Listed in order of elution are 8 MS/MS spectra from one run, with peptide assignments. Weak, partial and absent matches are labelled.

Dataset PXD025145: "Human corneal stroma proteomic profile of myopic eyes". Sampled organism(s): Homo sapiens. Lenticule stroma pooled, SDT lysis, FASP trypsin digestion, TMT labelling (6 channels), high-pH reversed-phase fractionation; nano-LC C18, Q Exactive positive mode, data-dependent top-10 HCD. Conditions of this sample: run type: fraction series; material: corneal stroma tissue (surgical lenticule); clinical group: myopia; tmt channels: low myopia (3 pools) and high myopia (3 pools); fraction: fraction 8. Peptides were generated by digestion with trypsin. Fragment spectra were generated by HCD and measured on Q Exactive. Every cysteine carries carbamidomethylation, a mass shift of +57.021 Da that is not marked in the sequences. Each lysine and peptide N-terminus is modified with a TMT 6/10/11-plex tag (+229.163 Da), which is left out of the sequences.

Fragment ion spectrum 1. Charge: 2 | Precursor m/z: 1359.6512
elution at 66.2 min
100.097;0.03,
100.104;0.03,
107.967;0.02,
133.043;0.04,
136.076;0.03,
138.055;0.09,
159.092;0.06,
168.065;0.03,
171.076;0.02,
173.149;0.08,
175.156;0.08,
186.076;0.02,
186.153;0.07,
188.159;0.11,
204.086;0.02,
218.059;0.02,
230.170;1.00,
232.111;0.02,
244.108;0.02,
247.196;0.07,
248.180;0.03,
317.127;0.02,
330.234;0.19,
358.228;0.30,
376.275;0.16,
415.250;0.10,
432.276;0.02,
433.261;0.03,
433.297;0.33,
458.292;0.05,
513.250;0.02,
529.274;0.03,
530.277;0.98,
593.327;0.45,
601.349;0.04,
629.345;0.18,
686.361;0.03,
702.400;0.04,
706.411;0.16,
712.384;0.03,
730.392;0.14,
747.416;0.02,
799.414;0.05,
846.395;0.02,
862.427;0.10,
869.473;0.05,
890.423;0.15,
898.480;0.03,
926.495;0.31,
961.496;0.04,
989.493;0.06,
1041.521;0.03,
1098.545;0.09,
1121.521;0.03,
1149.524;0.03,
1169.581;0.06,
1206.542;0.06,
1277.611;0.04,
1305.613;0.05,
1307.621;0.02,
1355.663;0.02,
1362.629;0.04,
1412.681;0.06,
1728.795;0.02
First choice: QGDVTCVCGVGWAGDGYICGK picked at isotope +1
Assignment confidence: 0.99
Taxon: Homo sapiens | Observed mass: 2717.288 Da (M+1 peak)
Marked peaks: y1 376.275 | y2 433.297 | y3 593.327 | y4 706.411 | y5 869.473 | y6 926.495 | y7 1041.521 | y8 1098.545 | y9 1169.581 | y10 1355.663 | y11 1412.681 | y14 1728.795 | b1 358.228 | b2 415.250 | b3 530.277 | b4 629.345 | b5 730.392 | b6 890.423 | b7 989.493 | b8 1149.524 | b9 1206.542 | b10 1305.613 | b11 1362.629 | b3-NH3 513.250 | b5-H2O 712.384 | a1 330.234 | a4 601.349 | a5 702.400 | a6 862.427 | a7 961.496 | a8 1121.521 | a10 1277.611 | int CG 218.059 | int GW 244.108 | int VCG 317.127 | Imm-C(cam) 133.043 | Imm-Y 136.076 | Imm-W 159.092 | tag ion 230.170

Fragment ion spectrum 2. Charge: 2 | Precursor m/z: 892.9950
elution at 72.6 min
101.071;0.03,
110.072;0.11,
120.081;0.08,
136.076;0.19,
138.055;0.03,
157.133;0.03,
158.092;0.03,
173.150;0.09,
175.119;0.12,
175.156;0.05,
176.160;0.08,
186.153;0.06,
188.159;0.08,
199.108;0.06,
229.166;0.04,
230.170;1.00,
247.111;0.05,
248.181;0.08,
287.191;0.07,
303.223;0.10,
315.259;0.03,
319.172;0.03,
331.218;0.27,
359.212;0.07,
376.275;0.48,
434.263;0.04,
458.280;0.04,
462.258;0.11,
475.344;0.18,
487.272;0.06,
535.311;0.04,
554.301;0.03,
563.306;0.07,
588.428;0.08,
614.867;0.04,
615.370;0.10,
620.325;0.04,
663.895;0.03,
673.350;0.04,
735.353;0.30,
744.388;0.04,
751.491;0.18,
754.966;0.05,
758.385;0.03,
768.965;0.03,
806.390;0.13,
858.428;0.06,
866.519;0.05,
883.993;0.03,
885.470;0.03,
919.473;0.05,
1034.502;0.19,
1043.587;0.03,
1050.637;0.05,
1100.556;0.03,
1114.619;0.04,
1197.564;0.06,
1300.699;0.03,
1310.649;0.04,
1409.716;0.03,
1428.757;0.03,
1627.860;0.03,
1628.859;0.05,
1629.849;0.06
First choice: TMTGDAIDYLVK
Assignment confidence: 0.99
Taxon: Homo sapiens | Observed mass: 1783.975 Da
Marked peaks: y1 376.275 | y2 475.344 | y3 588.428 | y4 751.491 | y5 866.519 | y7 1050.637 | b1 331.218 | b2 462.258 | b3 563.306 | b4 620.325 | b5 735.353 | b6 806.390 | b7 919.473 | b8 1034.502 | b9 1197.564 | b10 1310.649 | b11 1409.716 | a1 303.223 | a2 434.263 | a3 535.311 | precursor-H2O²⁺ 883.993 | Imm-Y 136.076 | tag ion 230.170

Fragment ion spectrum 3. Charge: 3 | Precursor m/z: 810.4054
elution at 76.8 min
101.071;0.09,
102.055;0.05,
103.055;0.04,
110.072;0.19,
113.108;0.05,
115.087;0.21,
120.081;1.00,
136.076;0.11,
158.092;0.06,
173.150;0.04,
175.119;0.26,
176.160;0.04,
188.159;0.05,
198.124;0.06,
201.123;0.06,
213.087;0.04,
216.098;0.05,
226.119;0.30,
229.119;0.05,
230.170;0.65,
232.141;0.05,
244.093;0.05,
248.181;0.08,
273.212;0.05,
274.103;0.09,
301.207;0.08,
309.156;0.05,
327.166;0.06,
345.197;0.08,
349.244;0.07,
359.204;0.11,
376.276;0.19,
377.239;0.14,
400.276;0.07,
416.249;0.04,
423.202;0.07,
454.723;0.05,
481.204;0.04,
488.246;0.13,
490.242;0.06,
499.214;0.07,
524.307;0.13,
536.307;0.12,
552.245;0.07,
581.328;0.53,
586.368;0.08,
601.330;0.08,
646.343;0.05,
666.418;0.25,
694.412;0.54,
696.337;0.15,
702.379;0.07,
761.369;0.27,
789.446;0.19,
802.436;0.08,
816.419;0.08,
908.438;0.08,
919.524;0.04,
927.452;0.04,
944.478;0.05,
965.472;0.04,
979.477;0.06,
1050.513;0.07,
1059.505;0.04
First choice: FFGLPQTGDLDQNTIETM[Oxidation]R picked at isotope +1
Assignment confidence: 0.85
Could also be: other (prob. 0.15)
Taxon: Homo sapiens | Observed mass: 2428.194 Da (M+1 peak)
Marked peaks: y1 175.119 | y3 423.202 | y4 552.245 | b1 377.239 | b2 524.307 | b3 581.328 | b4 694.412 | b6 919.524 | y1-NH3 158.092 | y3-CH4SO 359.204 | y4-CH4SO 488.246 | y5-CH4SO 601.330 | y6-CH4SO 702.379 | y7-CH4SO 816.419 | y8-CH4SO 944.478 | y9-CH4SO 1059.505 | a1 349.244 | a4 666.418 | int TGD 274.103 | int PQT-H2O 309.156 | int PQT 327.166 | int PQTGD 499.214 | Imm-Q 101.071 | Imm-E 102.055 | Imm-F 120.081 | tag ion 230.170

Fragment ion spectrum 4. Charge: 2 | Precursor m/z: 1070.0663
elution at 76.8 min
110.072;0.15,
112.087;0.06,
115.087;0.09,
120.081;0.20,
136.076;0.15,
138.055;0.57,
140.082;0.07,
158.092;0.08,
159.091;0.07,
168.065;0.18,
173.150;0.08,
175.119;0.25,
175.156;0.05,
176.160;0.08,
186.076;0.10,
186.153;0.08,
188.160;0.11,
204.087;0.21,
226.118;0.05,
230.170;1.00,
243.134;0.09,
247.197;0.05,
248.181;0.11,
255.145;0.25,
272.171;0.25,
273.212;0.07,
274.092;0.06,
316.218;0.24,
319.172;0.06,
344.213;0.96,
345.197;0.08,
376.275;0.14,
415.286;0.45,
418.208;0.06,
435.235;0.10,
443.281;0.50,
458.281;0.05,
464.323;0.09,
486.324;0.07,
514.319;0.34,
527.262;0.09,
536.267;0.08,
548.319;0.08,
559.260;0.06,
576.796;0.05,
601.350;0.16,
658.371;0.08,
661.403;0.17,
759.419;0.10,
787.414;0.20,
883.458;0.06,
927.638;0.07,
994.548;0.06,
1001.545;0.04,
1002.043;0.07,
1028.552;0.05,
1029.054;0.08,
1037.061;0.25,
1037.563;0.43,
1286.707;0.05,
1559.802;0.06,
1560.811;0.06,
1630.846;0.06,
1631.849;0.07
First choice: NVASGEM[Oxidation]NSVLEILYPR picked at isotope +2
Assignment confidence: 0.99
Taxon: Homo sapiens | Observed mass: 2138.118 Da (M+2 peak)
Marked peaks: y1 175.119 | y2 272.171 | y3 435.235 | y4 548.319 | y5 661.403 | b1 344.213 | b2 443.281 | b3 514.319 | b4 601.350 | b5 658.371 | b6 787.414 | y1-NH3 158.092 | y2-NH3 255.145 | y3-NH3 418.208 | y11-CH4SO 1286.707 | y14-CH4SO 1559.802 | y15-CH4SO 1630.846 | a1 316.218 | a2 415.286 | a3 486.324 | a6 759.419 | precursor-CH4SO²⁺ 1037.061 | int LE 243.134 | Imm-R-NH3 112.087 | Imm-Y 136.076 | tag ion 230.170 | precursor-CH4SO²⁺ M+1 1037.563 | y14-CH4SO M+1 1560.811 | y15-CH4SO M+1 1631.849

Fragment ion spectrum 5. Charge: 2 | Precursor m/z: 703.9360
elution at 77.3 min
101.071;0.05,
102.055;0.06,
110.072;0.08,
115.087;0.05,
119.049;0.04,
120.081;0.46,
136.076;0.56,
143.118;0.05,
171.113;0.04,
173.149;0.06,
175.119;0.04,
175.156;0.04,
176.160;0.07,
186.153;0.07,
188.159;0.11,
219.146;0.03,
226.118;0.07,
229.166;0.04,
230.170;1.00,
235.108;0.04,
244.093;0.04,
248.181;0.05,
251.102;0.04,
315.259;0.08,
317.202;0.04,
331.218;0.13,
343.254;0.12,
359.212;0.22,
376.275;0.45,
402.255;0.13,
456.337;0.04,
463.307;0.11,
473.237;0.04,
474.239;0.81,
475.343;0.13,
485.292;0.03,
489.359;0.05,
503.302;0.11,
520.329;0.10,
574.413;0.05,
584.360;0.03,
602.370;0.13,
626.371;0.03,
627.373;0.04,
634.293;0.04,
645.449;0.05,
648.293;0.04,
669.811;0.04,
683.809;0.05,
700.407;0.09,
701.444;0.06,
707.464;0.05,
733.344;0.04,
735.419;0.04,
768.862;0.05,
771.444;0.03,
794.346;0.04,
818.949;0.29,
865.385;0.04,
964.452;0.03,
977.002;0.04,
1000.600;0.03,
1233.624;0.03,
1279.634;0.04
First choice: LLEDAFLK
Assignment confidence: 0.80
Could also be: other (prob. 0.20)
Observed mass: 1405.857 Da
Marked peaks: y1 376.275 | y2 489.359 | y4 707.464 | b1 343.254 | b2 456.337 | b4 700.407 | b5 771.444 | a1 315.259 | Imm-E 102.055 | Imm-F 120.081 | tag ion 230.170

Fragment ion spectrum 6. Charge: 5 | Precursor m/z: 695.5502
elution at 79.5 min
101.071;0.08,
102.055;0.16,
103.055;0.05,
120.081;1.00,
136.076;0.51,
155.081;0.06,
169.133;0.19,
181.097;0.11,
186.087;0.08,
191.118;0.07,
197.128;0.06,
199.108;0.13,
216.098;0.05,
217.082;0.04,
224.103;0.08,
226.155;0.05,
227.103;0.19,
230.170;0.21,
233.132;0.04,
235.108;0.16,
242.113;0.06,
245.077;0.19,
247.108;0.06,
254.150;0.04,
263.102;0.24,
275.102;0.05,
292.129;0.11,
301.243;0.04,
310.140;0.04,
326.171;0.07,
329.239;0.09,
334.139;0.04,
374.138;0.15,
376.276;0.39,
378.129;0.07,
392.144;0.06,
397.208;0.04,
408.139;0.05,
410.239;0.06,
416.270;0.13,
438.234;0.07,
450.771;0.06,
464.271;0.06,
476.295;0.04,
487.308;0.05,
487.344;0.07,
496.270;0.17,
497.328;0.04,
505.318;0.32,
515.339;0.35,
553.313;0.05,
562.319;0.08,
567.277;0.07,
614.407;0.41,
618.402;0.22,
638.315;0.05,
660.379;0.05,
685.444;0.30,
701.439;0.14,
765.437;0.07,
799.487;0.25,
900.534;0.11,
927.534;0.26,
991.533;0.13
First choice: VSVVANTPSGPVEAFDFDEYQPEM[Oxidation]LEK picked at isotope +1
Assignment confidence: 0.85
Could also be: other (prob. 0.15)
Taxon: Homo sapiens | Observed mass: 3472.715 Da (M+1 peak)
Marked peaks: y1 376.276 | y2 505.318 | y3 618.402 | y4 765.437 | y6 991.533 | y6²⁺ 496.270 | b1 329.239 | b2 416.270 | b3 515.339 | b4 614.407 | b5 685.444 | b6 799.487 | b7 900.534 | y2-H2O 487.308 | y4-CH4SO 701.439 | y6-CH4SO 927.534 | y6-CH4SO²⁺ 464.271 | b3-H2O 497.328 | a1 301.243 | a3 487.344 | int GP 155.081 | int PV-CO 169.133 | int TP-H2O 181.097 | int AN 186.087 | int PV 197.128 | int TP 199.108 | int NT 216.098 | int DE-CO 217.082 | int PSG-H2O 224.103 | int PE 227.103 | int FD-CO 235.108 | int PSG 242.113 | int DE 245.077 | int GPV 254.150 | int FD 263.102 | int YQ 292.129 | int PVE 326.171 | int AFD 334.139 | int PEM[Oxidation] 374.138 | int DFD 378.129 | int FDE 392.144 | int PVEA 397.208 | int DEY 408.139 | int PSGPV 438.234 | int PSGPVE 567.277 | Imm-Q 101.071 | Imm-E 102.055 | Imm-F 120.081 | Imm-Y 136.076 | tag ion 230.170

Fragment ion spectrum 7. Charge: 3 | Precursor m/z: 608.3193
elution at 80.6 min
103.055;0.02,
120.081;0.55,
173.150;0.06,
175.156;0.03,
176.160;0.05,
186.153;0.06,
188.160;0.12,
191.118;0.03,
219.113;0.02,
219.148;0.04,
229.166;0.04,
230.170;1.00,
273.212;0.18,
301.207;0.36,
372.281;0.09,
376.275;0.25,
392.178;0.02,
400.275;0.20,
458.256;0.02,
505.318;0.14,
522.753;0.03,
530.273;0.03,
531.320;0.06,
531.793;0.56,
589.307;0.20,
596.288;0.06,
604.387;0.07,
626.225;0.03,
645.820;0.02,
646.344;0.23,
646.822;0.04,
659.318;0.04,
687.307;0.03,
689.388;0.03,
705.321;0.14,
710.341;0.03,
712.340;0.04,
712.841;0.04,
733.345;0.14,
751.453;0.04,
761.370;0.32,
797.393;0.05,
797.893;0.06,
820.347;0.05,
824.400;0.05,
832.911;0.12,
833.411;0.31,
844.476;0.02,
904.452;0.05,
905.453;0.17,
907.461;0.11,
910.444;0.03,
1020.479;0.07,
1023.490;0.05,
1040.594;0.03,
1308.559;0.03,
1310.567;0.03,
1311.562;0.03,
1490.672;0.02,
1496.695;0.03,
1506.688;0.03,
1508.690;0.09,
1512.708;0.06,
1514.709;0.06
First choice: none found
Observed mass: 1821.936 Da

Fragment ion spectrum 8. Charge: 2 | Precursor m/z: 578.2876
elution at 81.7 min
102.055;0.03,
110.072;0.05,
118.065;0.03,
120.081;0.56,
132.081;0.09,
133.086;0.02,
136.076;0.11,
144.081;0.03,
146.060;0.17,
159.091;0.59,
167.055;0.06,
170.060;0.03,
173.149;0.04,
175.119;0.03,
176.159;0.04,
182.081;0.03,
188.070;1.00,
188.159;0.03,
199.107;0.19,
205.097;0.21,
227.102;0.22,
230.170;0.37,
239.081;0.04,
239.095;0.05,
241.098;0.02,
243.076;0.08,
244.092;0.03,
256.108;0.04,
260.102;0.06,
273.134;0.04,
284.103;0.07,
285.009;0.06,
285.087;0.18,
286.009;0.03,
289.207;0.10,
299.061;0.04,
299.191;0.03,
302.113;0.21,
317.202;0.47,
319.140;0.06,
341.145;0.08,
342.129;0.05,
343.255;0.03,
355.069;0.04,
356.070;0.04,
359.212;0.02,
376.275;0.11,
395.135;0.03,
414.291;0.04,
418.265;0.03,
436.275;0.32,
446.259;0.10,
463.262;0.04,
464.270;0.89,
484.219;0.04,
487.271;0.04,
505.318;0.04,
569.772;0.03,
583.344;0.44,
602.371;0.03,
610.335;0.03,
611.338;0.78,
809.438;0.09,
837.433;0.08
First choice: SFFPENW
Assignment confidence: 0.90
Observed mass: 1154.561 Da
Marked peaks: y1 205.097 | y2 319.140 | b1 317.202 | b2 464.270 | b3 611.338 | b5 837.433 | y2-NH3 302.113 | b2-H2O 446.259 | a1 289.207 | a2 436.275 | a3 583.344 | a5 809.438 | precursor-NH3²⁺ 569.772 | int PE-CO 199.107 | int PE 227.102 | int EN 244.092 | int PEN 341.145 | Imm-E 102.055 | Imm-F 120.081 | Imm-W 159.091 | tag ion 230.170